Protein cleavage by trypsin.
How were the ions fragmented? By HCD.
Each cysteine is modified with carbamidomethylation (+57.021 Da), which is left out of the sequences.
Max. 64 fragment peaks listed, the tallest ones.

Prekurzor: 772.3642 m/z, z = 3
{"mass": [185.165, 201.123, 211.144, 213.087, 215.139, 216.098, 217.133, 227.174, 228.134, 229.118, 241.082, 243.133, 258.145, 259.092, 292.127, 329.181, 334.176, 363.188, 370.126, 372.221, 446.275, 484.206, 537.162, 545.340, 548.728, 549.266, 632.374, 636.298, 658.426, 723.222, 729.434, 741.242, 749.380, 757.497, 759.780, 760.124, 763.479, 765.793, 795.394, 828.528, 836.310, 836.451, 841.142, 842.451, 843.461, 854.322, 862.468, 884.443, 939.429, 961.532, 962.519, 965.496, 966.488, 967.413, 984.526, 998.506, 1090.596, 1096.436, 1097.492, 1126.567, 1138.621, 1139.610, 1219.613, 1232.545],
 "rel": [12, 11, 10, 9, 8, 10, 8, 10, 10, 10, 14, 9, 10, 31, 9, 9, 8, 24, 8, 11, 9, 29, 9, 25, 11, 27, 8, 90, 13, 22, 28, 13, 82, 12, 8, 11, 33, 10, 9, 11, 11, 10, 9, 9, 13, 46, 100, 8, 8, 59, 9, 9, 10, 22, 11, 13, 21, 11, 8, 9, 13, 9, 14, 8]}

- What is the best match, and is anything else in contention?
  EM(ox)YDADLLEEEVIISWSEK
Assignment confidence: almost certain, 99%
Lower-ranked matches: none

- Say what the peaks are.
  int. IS 201.123 | b(2)-CH4SO 213.087 | int. LE-CO 215.139 | int. LL 227.174 | int. DL 229.118 | int. EE-H2O 241.082 | int. LE 243.133 | y(2)-H2O 258.145 | int. EE 259.092 | y(3) 363.188 | b(4)-H2O 537.162 | y(4) 549.266 | y(5) 636.298 | b(6)-H2O 723.222 | b(6) 741.242 | y(6) 749.380 | b(7)-H2O 836.310 | b(7) 854.322 | y(7) 862.468 | y(8) 961.532 | b(8) 967.413 | b(9) 1096.436 | y(10) 1219.613

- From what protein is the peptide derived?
  Eukaryotic translation initiation factor 5 (EIF5, P55010), residues 339 to 357.

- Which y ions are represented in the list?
  y3, y4, y5, y6, y7, y8 and y10.